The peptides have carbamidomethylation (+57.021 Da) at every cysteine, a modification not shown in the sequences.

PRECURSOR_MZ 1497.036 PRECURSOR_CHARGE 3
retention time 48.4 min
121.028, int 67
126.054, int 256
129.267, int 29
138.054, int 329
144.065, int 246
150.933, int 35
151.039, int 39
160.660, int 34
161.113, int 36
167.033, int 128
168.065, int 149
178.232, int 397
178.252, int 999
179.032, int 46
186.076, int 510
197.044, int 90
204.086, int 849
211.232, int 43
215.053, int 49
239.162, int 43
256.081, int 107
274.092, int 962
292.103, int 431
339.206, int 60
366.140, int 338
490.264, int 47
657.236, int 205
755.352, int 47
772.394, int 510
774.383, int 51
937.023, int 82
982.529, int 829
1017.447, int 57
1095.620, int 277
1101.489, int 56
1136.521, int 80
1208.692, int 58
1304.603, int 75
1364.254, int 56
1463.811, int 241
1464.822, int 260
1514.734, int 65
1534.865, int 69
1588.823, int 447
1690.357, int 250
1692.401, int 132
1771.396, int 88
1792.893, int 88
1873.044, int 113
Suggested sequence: no reliable match
Measured neutral mass: 4488.086 Da

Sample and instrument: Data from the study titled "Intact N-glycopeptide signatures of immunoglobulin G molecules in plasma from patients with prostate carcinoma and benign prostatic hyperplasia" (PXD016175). Organism(s): Homo sapiens. Sample conditions: material: blood plasma, purified IgG; clinical group: benign prostatic hyperplasia; extract: HILIC N-glycopeptide enrichment. The peptides come from proteins digested with trypsin. Fragmentation: HCD; instrument: Orbitrap Fusion Lumos.